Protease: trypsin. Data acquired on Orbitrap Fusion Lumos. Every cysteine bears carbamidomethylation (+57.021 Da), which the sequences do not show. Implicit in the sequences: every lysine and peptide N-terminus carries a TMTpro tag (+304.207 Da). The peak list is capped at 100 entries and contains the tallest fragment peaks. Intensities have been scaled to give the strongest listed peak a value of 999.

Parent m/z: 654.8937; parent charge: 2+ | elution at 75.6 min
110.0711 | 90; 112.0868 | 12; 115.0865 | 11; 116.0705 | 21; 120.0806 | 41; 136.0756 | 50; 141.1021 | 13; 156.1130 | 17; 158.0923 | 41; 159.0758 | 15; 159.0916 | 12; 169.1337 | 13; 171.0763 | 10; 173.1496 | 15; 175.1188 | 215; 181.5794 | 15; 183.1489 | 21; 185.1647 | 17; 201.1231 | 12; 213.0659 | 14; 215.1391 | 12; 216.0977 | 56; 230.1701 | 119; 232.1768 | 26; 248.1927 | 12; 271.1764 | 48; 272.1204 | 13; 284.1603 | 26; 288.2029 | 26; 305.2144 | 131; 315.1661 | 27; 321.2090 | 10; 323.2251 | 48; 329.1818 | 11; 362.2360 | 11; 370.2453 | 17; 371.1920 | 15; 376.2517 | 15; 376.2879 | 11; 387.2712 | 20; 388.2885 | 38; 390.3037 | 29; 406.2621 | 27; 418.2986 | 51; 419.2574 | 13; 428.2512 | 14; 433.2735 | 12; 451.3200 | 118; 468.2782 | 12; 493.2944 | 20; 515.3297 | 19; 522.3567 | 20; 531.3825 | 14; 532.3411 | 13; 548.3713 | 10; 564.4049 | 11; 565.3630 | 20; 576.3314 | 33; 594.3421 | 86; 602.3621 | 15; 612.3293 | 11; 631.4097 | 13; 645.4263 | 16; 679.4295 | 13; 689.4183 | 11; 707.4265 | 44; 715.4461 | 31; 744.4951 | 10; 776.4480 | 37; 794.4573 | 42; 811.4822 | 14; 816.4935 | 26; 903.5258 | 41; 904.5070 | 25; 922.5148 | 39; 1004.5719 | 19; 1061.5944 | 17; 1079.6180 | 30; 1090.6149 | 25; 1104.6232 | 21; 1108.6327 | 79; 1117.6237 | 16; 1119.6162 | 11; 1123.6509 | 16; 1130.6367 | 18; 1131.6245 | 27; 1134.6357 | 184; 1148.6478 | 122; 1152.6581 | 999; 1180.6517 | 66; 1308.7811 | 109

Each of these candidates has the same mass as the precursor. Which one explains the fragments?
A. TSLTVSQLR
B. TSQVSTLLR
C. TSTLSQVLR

Candidate C. b and y ions that find a matching peak: 8 for A, 6 for B and 14 for C.

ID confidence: 99%
Interpreted peaks:
y1	175.12
cleaved tag	305.21
prec	1308.78
b3	594.34
y2-NH3	271.18
b4	707.43
b5	794.46
y8	903.53
y1-NH3	158.09
b6	922.51
b5-H2O	776.45
b3-H2O	576.33
y6	715.45
b1	406.26
int(SQV)	315.17
y2	288.20
y7	816.49
b6-H2O	904.51
y3	387.27
b2	493.29
y4	515.33
y3-NH3	370.25
y5	602.36
int(LSQV)	428.25
a4	679.43
imm(R-NH3)	112.09
b4-H2O	689.42
int(LSQ)	329.18